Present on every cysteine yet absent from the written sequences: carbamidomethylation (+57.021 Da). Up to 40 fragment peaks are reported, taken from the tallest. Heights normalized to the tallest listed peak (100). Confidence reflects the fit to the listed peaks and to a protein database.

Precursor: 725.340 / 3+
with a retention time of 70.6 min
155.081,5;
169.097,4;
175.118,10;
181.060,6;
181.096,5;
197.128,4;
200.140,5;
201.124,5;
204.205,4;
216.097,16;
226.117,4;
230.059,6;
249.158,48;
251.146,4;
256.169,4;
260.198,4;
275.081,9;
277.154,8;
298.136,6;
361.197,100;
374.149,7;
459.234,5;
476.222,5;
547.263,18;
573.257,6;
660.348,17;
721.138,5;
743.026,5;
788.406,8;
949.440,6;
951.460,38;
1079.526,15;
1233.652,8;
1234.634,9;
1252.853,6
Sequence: LYCN[+0.9840]VDSNKQYQLADWR, 0.50; alternatively LYCNVDSN[+0.9840]KQYQLADWR, 0.40; alternatively LYCNVDSNKQYQLADWR via the M+1 peak, 0.05
Source protein: Exosome complex component 10 (EXOSC10, Q01780)
Position in protein: 409-425
Precursor neutral mass: 2172.998 Da
Ion assignments (best match):
155.081,5 [?];
169.097,4 [?];
175.118,10 [y1];
181.060,6 [?];
181.096,5 [?];
197.128,4 [?];
200.140,5 [?];
201.124,5 [?];
204.205,4 [?];
216.097,16 [?];
226.117,4 [?];
230.059,6 [?];
249.158,48 [a2];
251.146,4 [?];
256.169,4 [?];
260.198,4 [?];
275.081,9 [?];
277.154,8 [b2];
298.136,6 [?];
361.197,100 [y2];
374.149,7 [?];
459.234,5 [?];
476.222,5 [y3];
547.263,18 [y4];
573.257,6 [?];
660.348,17 [y5];
721.138,5 [?];
743.026,5 [?];
788.406,8 [y6];
949.440,6 [y15 2+];
951.460,38 [y7];
1079.526,15 [y8];
1233.652,8 [?];
1234.634,9 [?];
1252.853,6 [?]

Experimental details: The sample was sourced from Homo sapiens. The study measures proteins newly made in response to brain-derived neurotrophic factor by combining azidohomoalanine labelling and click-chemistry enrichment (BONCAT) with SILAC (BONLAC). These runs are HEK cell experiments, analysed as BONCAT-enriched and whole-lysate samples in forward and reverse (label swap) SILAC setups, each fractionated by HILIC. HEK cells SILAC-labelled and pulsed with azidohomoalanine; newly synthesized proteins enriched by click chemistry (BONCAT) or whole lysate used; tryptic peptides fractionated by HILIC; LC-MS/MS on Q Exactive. The sample: material: cultured cells; fraction: HILIC fraction 12. Proteins were subjected to digestion with trypsin. Fragmentation method: HCD.